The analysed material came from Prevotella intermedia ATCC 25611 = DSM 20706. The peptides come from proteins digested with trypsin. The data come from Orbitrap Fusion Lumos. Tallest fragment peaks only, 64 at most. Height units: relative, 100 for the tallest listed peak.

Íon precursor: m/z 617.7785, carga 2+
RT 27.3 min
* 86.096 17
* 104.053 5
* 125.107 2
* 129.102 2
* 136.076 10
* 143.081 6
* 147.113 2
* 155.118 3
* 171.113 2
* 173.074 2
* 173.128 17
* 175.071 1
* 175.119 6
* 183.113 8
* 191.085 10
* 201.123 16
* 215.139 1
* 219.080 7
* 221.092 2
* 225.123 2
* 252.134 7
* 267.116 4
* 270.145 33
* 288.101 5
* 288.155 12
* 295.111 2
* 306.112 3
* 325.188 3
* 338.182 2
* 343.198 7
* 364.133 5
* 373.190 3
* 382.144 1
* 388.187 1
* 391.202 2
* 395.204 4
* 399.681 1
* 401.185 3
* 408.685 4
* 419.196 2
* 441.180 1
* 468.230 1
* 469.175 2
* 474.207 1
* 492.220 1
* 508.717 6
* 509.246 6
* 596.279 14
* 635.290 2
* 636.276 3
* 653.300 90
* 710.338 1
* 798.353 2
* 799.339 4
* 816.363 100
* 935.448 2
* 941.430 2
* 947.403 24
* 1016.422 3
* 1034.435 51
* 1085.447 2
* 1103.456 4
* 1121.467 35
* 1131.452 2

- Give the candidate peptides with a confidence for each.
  {"LSSMYGSNGYR": 0.99}

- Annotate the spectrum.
  y1+: 175.119
y2+: 338.182
y3+: 395.204
y4+: 509.246
y5+: 596.279
y6+: 653.300
y7+: 816.363
y7++: 408.685
y8+: 947.403
y8++: 474.207
y9+: 1034.435
y10+: 1121.467
b2+: 201.123
b3+: 288.155
b4+: 419.196
y4-NH3+: 492.220
y6-H2O+: 635.290
y6-NH3+: 636.276
y7-H2O+: 798.353
y7-NH3+: 799.339
y7-H2O++: 399.681
y9-H2O+: 1016.422
y9-H2O++: 508.717
y10-H2O+: 1103.456
b2-H2O+: 183.113
b3-H2O+: 270.145
b4-H2O+: 401.185
a2+: 173.128
a4+: 391.202
internal SS: 175.071
internal SM-CO: 191.085
internal SM: 219.080
internal YG: 221.092
internal MY-CO: 267.116
internal SSM-H2O: 288.101
internal MY: 295.111
internal SSM: 306.112
internal SMY-H2O: 364.133
internal SMY: 382.144
internal SSMY: 469.175
immonium L/I: 86.096
immonium M: 104.053
immonium Y: 136.076

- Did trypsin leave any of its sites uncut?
  Zero missed sites.

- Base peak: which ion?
  That's y7+ at m/z 816.363, in other words the last 7 residues (YGSNGYR), charge 1+.

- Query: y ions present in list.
  y1, y2, y3, y4, y5, y6, y7, y8, y9 and y10.